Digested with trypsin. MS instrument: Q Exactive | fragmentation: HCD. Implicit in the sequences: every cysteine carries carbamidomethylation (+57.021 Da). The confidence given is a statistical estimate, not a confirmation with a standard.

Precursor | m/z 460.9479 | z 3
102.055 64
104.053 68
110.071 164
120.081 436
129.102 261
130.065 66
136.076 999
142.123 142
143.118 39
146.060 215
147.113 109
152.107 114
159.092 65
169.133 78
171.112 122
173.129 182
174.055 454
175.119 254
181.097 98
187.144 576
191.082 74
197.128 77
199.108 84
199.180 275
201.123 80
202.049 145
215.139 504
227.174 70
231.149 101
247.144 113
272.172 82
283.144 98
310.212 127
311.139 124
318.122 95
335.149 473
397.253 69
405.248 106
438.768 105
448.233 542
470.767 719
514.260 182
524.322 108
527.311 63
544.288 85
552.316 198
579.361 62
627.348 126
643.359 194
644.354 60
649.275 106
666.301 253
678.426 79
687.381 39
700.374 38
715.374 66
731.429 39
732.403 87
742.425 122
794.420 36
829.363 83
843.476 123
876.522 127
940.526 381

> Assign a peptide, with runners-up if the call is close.
1. LTLLPTVVM[+15.9949]HLK (0.99)

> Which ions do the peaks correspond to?
104.053	imm M
110.071	imm H
129.102	y1-H2O
147.113	y1
187.144	a2
197.128	b2-H2O
215.139	b2
310.212	b3-H2O
397.253	y3
438.768	y8-CH4SO²⁺
470.767	y8²⁺
527.311	y9²⁺
544.288	y4
552.316	b10-H2O²⁺
579.361	y5-CH4SO
643.359	y5
678.426	y6-CH4SO
742.425	y6
843.476	y7
940.526	y8

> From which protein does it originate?
Protein IWS1 homolog (Iws1, Q8C1D8), residues 535 to 546.

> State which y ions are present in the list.
y1, y3, y4, y5, y6, y7, y8 and y9.

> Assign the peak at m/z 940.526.
That peak, m/z 940.526, is y8: the last 8 residues (PTVVMHLK), charge 1+.

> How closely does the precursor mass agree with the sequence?
Calculation gives m/z 460.9476, hence an error of +0.6 ppm.